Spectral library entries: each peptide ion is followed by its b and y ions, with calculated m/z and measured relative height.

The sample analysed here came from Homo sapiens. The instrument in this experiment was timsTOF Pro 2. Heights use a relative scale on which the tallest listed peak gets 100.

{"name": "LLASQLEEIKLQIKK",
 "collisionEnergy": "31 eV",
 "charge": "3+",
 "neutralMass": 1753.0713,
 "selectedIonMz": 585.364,
 "peaks": [[516.3504,56,"y4+"],[621.3950,67,"y10++"],[629.4344,87,"y5+"],[757.5294,100,"y6+"],[764.4589,31,"y13++"],[999.6561,59,"y8+"],[1241.7827,31,"y10+"]]}

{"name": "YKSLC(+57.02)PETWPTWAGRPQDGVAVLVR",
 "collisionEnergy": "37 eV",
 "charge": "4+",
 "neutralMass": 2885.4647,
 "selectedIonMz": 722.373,
 "peaks": [[292.1656,46,"b2+"],[527.3062,78,"y10++"],[652.3123,20,"b5+"],[682.3212,46,"b11++"],[713.4669,36,"y7+"],[762.4257,19,"y14++"],[812.9495,92,"y15++"],[828.4938,46,"y8+"],[861.4759,100,"y16++"],[1053.6051,90,"y10+"],[1165.5347,47,"b9+"],[1165.5548,17,"b20++"],[1209.7062,46,"y11+"]]}

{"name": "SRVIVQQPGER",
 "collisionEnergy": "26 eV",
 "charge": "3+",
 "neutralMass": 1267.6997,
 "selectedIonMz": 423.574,
 "peaks": [[175.1190,12,"y1+"],[244.1404,12,"b2+"],[343.2088,22,"b3+"],[361.1830,36,"y3+"],[456.2929,42,"b4+"],[458.2358,100,"y4+"],[555.3613,41,"b5+"],[586.2944,19,"y5+"],[683.4199,19,"b6+"],[714.3529,5,"y6+"]]}

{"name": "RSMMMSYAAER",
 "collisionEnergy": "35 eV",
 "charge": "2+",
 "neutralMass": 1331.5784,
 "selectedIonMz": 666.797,
 "peaks": [[375.1987,51,"y3+"],[446.2358,67,"y4+"],[609.2991,46,"y5+"],[637.2618,74,"b5+"],[696.3311,18,"y6+"],[724.2939,18,"b6+"],[827.3716,100,"y7+"],[887.3572,23,"b7+"],[958.3943,77,"b8+"],[958.4121,47,"y8+"],[1029.4314,21,"b9+"],[1089.4526,23,"y9+"],[1158.4740,35,"b10+"],[1176.4846,35,"y10+"]]}

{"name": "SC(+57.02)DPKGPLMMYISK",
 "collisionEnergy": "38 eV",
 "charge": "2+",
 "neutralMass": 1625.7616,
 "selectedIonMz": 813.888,
 "peaks": [[234.1448,100,"y2+"],[347.2289,68,"y3+"],[363.0969,60,"b3+"],[460.1497,14,"b4+"],[510.2922,13,"y4+"],[588.2446,62,"b5+"],[641.3327,53,"y5+"],[645.2661,26,"b6+"],[772.3732,29,"y6+"],[855.4029,13,"b8+"],[982.5100,81,"y8+"],[986.4434,13,"b9+"],[1039.5315,60,"y9+"],[1117.4839,32,"b10+"],[1167.6265,13,"y10+"],[1264.6792,71,"y11+"],[1280.5472,13,"b11+"],[1379.7062,55,"y12+"],[1393.6312,34,"b12+"]]}

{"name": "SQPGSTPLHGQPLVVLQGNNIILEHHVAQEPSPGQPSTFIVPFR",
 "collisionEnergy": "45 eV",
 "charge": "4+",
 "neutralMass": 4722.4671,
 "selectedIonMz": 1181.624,
 "peaks": [[673.3668,100,"y12++"],[765.4092,72,"y14++"],[966.5407,16,"y8+"],[1063.5935,28,"y9+"],[1182.6554,38,"b23++"],[1191.6521,33,"y10+"],[1247.1766,48,"b24++"],[1498.8013,67,"b15+"],[1597.8389,56,"b30++"],[1662.8781,18,"y30++"]]}